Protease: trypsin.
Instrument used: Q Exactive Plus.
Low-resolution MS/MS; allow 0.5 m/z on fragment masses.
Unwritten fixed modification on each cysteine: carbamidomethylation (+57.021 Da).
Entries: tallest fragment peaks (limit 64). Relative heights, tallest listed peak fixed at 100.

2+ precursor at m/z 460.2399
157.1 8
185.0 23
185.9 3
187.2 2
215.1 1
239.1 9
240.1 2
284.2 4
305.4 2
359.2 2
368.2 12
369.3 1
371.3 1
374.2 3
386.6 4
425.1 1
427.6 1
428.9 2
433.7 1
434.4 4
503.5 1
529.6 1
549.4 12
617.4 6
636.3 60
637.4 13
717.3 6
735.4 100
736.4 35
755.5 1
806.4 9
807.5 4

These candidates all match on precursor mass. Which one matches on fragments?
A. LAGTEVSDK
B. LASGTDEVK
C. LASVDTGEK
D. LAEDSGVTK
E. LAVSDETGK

E.

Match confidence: firm, 99%
Ion assignments:
- a2, 157.1
- b2, 185.0
- b3, 284.2
- y3, 305.4
- y7^2, 368.2
- b4, 371.3
- y4, 434.4
- y5, 549.4
- y6, 636.3
- y6 iso1, 637.4
- y7-H2O, 717.3
- y7, 735.4
- y7 iso1, 736.4
- y8, 806.4
- y8 iso1, 807.5